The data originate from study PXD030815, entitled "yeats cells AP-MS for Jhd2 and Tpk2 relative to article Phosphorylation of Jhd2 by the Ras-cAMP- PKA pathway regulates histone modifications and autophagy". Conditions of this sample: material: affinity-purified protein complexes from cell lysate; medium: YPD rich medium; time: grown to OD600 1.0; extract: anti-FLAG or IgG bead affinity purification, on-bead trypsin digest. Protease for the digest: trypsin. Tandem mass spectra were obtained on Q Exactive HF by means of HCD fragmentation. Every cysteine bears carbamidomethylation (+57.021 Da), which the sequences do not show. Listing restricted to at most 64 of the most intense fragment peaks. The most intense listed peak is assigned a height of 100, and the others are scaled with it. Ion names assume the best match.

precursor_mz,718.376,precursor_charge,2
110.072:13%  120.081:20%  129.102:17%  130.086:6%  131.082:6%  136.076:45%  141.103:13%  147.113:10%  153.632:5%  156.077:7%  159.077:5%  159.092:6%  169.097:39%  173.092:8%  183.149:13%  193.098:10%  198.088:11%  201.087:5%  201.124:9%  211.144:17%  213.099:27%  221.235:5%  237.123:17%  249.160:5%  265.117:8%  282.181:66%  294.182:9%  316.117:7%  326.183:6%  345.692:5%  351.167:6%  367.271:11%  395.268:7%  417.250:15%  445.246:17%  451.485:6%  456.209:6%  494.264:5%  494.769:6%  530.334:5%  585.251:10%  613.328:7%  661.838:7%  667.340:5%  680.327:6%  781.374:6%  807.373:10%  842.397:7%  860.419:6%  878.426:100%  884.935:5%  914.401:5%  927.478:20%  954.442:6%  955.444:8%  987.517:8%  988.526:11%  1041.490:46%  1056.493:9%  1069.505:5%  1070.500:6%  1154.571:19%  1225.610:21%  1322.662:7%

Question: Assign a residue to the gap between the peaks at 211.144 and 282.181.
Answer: The gap comes to 71.037. The residue that fits is alanine (A), residue mass 71.037.

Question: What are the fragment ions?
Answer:
147.113  y1 +K
294.182  y2 +F
680.327  y5 +EQE
781.374  y6 +T
878.426  y7 +P
1041.490  y8 +Y
1154.571  y9 +L
1225.610  y10 +A
1322.662  y11 +P
661.838  y11 2+
211.144  b2 +IP
282.181  b3 +A
395.268  b4 +L
129.102  y1-H2O
130.086  y1-NH3
860.419  y7-H2O
183.149  a2
367.271  a4
141.103  int. PA-CO
169.097  int. PA
445.246  int. PALY
456.209  int. PTEQ
585.251  int. PTEQE
120.081  F immonium
136.076  Y immonium

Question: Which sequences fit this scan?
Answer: IPALYPTEQEFK
Assignment confidence: 99%

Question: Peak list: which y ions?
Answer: y1, y2, y5, y6, y7, y8, y9, y10 and y11.

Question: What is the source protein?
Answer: Histone demethylase JHD2 (JHD2, P47156), residues 4 to 15.